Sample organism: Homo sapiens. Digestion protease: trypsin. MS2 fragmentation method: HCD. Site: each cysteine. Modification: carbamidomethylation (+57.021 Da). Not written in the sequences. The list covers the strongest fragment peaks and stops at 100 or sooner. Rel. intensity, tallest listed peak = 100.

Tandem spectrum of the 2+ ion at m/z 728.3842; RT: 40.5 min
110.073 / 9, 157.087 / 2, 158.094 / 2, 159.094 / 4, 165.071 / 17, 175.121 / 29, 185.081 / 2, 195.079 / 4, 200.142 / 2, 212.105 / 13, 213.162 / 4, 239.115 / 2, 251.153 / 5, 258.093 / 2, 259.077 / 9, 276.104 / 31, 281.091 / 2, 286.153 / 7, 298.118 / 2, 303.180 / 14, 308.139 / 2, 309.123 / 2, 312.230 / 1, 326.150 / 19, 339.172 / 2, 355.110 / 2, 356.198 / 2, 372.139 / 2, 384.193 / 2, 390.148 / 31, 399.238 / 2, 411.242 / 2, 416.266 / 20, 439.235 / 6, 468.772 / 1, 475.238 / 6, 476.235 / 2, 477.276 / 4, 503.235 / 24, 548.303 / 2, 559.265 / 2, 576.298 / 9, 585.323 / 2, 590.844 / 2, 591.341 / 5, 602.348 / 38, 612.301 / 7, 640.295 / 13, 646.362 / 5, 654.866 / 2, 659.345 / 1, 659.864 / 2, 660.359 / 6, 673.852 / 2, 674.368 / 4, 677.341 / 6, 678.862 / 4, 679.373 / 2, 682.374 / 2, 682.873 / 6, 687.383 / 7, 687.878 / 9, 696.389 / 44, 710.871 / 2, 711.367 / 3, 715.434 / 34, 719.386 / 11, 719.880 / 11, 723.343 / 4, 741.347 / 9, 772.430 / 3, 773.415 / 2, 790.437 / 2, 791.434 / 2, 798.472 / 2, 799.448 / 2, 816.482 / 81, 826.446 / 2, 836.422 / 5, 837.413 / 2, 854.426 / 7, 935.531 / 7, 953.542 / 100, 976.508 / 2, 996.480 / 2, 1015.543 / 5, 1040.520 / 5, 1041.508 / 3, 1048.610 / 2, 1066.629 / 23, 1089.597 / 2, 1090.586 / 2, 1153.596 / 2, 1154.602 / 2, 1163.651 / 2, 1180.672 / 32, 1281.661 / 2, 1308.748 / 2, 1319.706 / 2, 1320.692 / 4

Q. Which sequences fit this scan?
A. {"M(ox)QNLHTLWLQR": "firm"}

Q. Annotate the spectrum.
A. {"y7": 953.542, "y6": 816.482, "precursor-CH4SO^2+": 696.389, "y4": 602.348, "y5": 715.434, "y9": 1180.672, "b3": 390.148, "b2": 276.104, "y1": 175.121, "b4": 503.235, "y8": 1066.629, "y3": 416.266, "b3-CH4SO": 326.150, "y2": 303.180, "b5": 640.295, "b2-CH4SO": 212.105, "precursor-NH3^2+": 719.880, "precursor-H2O^2+": 719.386, "b6": 741.347, "imm H": 110.073, "b5-CH4SO": 576.298, "b2-NH3": 259.077, "b7": 854.426, "y2-NH3": 286.153, "y7-H2O": 935.531, "a5": 612.301, "b4-CH4SO": 439.235, "a4": 475.238, "b6-CH4SO": 677.341, "y10-NH3^2+": 646.362, "b7-H2O": 836.422, "b8": 1040.520, "internal-LH": 251.153, "y7^2+": 477.276, "imm W": 159.094, "b9 isotope": 1154.602, "b10": 1281.661, "y4-NH3": 585.323, "internal-HT": 239.115, "b2-H2O": 258.093, "y9-NH3": 1163.651, "b8-CH4SO": 976.508, "b9-CH4SO": 1089.597, "y3-NH3": 399.238, "b3-H2O": 372.139, "b9": 1153.596, "y9^2+": 590.844, "y1-NH3": 158.094, "y6-H2O": 798.472, "y8-H2O": 1048.610, "internal-QNL": 356.198, "y10^2+": 654.866, "y6-NH3": 799.448}

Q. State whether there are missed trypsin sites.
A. No, none.

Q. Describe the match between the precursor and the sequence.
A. m/z (calc) = 728.3799; error = +5.9 ppm.

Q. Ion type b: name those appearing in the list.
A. b2, b3, b4, b5, b6, b7, b8, b9 and b10.